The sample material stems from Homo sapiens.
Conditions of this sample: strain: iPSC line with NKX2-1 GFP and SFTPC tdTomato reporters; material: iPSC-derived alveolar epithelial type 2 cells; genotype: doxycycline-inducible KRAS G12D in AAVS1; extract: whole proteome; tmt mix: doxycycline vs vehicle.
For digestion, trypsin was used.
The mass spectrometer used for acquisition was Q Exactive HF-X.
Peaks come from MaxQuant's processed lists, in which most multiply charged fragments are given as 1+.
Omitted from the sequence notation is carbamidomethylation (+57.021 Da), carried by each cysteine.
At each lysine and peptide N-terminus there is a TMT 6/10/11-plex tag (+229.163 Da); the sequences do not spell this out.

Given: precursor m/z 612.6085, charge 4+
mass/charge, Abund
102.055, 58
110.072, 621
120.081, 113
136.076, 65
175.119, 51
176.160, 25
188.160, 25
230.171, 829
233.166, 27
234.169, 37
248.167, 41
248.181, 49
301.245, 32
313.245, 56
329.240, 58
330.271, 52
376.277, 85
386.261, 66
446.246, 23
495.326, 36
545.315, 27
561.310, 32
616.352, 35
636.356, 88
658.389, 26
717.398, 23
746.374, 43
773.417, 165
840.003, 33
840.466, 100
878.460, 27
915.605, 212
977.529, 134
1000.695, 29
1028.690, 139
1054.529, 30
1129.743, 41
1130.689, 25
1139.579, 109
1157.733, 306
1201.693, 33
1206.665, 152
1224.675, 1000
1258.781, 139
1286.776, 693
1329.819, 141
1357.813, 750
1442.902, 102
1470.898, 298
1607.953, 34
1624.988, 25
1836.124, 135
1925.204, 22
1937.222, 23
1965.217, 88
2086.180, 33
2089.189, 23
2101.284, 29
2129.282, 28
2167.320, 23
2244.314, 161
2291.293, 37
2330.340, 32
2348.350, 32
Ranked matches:
* VTQKLEEALHKYDSV (confidence 0.99)
Modified residues: only the fixed ones
Molecular formula: C102[13C]12H186N23[15N]3O32
Mass error: +0.4 ppm
Explained intensity: 65%
Bond coverage: 10 of 14
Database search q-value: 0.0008
Source protein: Isoform 2 of Sorting nexin-18 (SNX18, Q96RF0-2)
Taxon: Homo sapiens
Fragment assignments: 230.171 is cleaved tag; 1357.813 is b8; 1286.776 is b7; 110.072 is imm(H); 1157.733 is b6; 1470.898 is b9; 915.605 is b4; 773.417 is internal HKYD; 1329.819 is a8; 1028.690 is b5; 1258.781 is a7; 977.529 is y6; 1442.902 is a9; 840.466 is y5; 636.356 is internal KYD; 1965.217 is b11; 136.076 is imm(Y); 102.055 is imm(E); 329.240 is b1; 1129.743 is a6; 495.326 is internal HK; 1607.953 is b10; 301.245 is a1; 2330.340 is b14; 1000.695 is a5; 658.389 is internal HKY; 1937.222 is a11